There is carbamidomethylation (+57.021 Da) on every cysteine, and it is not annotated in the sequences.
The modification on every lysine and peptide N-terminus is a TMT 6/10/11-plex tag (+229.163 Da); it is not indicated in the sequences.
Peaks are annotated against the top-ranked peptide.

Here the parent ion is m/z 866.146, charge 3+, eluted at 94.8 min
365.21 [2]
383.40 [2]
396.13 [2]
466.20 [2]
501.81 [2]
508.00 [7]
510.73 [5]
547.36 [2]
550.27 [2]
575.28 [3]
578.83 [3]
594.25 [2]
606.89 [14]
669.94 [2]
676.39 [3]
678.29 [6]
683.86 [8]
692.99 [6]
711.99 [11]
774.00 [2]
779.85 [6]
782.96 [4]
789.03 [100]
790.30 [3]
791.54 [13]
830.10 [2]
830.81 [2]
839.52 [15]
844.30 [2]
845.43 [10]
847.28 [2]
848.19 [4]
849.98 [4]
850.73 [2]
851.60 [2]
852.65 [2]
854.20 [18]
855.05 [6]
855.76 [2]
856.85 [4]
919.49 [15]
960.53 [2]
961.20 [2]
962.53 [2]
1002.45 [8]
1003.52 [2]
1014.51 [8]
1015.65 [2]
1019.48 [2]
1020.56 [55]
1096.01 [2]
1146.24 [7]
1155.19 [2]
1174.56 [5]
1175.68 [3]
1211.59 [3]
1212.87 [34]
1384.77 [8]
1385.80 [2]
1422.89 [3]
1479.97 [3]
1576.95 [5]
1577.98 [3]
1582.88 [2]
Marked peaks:
| m/z | ion |
|---|---|
| 575.28 | y5 |
| 676.39 | y6 |
| 1014.51 | y9 |
| 508.00 | y9++ |
| 1212.87 | y11 |
| 606.89 | y11++ |
| 1422.89 | y13 |
| 711.99 | y13++ |
| 1479.97 | y14 |
| 1576.95 | y15 |
| 789.03 | y15++ |
| 839.52 | y16++ |
| 547.36 | b3 |
| 678.29 | b4 |
| 791.54 | b5 |
| 919.49 | b6 |
| 1020.56 | b7 |
| 1174.56 | b9 |
| 1384.77 | b11 |
| 692.99 | b11++ |
| 1582.88 | b13 |
| 961.20 | b16++ |
| 1155.19 | b20++ |
| 1211.59 | b21++ |
| 683.86 | b11-H2O++ |
| 782.96 | b13-H2O++ |
| 1146.24 | b20-H2O++ |
| 1015.65 | y9 iso1 |
| 1175.68 | b9 iso1 |
| 1385.80 | b11 iso1 |
| 1577.98 | y15 iso1 |
Peptide: TDTMIQTPGPLPTPQLTSTVLR [99%]
Modifications: only the fixed ones | Calculated mass: 2595.4145 Da | Explained intensity: 75% | Backbone bonds with an ion: 13 of 21 | From protein: Cohesin subunit SA-1 (Stag1, Q9D3E6) | Organism: Mus musculus | Neutral mass: 2595.416 Da | Order not fixed by the main ion series: T1-T3, P10-L11, P12-T13, P14-L16, S18-V20

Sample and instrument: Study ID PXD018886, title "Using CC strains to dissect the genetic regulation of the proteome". The biological material was derived from Mus musculus. Sample conditions: material: liver; strain: Collaborative Cross inbred strains (mixed); mixed: 10 Collaborative Cross mice of both sexes plus pooled reference channel. Digestion protease: trypsin. MS/MS on Orbitrap Fusion Lumos, fragmentation by CID. Low-resolution MS/MS; allow 0.5 m/z on fragment masses.